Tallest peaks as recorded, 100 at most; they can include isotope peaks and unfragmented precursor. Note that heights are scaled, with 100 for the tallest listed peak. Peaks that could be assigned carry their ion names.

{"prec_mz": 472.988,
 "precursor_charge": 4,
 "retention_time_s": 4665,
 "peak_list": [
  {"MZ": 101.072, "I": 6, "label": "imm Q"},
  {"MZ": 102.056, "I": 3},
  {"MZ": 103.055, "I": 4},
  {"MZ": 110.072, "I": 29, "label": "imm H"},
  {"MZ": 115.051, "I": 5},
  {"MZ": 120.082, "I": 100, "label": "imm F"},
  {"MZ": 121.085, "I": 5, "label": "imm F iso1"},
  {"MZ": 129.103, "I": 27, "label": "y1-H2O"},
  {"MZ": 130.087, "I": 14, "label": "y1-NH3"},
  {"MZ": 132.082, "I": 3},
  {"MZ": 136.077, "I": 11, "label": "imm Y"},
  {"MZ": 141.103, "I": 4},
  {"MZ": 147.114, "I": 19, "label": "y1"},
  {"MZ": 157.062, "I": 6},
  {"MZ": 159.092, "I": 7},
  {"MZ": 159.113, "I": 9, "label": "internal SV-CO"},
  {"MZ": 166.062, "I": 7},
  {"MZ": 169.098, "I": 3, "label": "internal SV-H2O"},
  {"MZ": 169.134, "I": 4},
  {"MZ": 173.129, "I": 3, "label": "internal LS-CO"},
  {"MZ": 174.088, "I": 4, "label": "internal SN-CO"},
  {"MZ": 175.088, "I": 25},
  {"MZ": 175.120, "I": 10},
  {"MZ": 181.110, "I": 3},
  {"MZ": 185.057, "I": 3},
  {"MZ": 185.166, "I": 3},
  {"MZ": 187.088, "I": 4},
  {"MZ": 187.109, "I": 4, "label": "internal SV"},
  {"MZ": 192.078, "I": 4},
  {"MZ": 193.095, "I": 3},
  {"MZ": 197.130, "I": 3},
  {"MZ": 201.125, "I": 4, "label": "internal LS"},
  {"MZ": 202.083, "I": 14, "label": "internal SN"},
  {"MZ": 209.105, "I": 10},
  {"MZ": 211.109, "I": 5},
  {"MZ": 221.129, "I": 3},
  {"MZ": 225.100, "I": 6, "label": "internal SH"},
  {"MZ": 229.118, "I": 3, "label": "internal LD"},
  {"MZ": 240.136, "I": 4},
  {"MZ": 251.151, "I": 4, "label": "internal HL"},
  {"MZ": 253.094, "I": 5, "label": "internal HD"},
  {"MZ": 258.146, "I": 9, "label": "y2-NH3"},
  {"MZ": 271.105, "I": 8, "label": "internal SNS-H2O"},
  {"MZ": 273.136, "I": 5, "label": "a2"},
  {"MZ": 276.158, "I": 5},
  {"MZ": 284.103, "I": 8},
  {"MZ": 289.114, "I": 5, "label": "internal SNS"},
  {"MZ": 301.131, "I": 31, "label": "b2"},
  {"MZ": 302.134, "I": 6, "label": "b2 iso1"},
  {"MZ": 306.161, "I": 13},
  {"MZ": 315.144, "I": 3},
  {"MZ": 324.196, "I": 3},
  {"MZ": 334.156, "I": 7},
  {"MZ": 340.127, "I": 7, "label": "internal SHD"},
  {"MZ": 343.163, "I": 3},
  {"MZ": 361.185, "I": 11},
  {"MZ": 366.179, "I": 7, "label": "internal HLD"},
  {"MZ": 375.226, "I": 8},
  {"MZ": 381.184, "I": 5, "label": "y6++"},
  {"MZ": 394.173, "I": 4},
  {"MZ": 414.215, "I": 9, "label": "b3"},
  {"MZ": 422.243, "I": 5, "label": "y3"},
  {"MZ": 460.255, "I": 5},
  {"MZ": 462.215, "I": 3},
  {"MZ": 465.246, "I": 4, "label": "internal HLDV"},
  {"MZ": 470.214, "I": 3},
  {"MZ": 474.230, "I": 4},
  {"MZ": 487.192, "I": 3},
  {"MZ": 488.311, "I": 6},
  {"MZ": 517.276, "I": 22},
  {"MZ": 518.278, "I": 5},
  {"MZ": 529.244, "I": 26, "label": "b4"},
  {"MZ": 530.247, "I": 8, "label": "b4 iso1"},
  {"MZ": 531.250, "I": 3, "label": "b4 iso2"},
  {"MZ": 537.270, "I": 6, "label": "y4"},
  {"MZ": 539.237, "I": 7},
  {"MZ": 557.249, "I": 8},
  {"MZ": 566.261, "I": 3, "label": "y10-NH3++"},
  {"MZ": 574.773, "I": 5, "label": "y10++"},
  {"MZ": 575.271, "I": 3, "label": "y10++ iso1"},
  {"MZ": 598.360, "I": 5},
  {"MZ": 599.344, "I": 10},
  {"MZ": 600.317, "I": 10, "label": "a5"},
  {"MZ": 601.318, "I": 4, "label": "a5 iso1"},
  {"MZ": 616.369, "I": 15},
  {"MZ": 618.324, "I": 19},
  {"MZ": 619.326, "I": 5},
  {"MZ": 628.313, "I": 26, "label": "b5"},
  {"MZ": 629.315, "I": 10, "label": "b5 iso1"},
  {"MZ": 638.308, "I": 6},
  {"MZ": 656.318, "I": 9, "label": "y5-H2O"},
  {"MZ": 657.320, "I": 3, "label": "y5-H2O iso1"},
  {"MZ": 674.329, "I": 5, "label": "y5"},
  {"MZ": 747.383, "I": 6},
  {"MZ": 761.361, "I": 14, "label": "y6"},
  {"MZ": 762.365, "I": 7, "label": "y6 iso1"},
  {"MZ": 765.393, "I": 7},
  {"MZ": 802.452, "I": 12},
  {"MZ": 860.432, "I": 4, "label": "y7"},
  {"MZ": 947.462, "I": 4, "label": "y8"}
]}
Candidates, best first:
1. YHLDVLSNSVSHDFQK [99%]
PTMs: none
Formula: C84H125N23O27
Monoisotopic mass: 1887.9115 Da
Cleavages seen: 12 of 15
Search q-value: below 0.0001
Order not shown by the fragments: Y1-H2, S7-N8, F14-Q15

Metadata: The sample originates from Candida albicans. Conditions of this sample: material: isolated mitochondria; extract: FASP trypsin digest. Cleavage enzyme: trypsin. Spectra from LTQ Orbitrap Elite, fragmentation method HCD.